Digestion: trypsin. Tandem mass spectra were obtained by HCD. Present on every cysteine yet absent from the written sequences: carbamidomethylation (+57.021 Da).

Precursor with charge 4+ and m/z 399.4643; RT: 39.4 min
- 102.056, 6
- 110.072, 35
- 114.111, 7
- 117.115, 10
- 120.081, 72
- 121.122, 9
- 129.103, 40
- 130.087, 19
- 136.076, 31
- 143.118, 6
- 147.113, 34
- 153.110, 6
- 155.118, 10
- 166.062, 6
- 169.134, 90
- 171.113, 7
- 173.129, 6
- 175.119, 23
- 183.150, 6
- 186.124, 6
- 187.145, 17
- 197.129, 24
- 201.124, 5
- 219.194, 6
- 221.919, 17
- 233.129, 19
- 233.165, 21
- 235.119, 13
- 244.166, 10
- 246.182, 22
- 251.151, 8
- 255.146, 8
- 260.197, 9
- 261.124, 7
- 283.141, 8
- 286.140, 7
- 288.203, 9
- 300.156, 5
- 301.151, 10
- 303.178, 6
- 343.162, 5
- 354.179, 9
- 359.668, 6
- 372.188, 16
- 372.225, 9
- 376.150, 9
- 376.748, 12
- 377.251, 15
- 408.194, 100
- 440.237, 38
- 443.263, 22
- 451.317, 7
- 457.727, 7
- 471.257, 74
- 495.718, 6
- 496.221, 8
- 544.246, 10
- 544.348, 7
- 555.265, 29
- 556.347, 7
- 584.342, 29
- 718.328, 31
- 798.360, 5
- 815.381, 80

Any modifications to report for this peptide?
No.

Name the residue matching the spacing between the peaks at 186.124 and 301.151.
Gap 115.027: aspartate (D), residue mass 115.027.

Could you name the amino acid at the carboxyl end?
Arginine, written R.

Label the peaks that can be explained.
y1+ at 175.119, y2+ at 303.178, y3+ at 440.237, y4+ at 555.265, y5+ at 718.328, y5++ at 359.668, y6+ at 815.381, y6++ at 408.194, y7++ at 457.727, b2+ at 186.124, b3+ at 301.151, b5+ at 471.257, b6+ at 584.342, y6-NH3+ at 798.360, b3-H2O+ at 283.141, a5+ at 443.263, a6+ at 556.347, internal VA-CO at 143.118, internal PV-CO at 169.134, internal VA at 171.113, internal PV at 197.129, internal PY-CO at 233.129, internal PY at 261.124, internal DVA at 286.140, internal GDVA at 343.162, internal PYD at 376.150, imm H at 110.072, imm Y at 136.076

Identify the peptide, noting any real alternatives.
* KGDVALPVPYDHQR, very strong

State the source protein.
Platelet-derived growth factor receptor beta (PDGFRB, P09619), residues 164 to 177.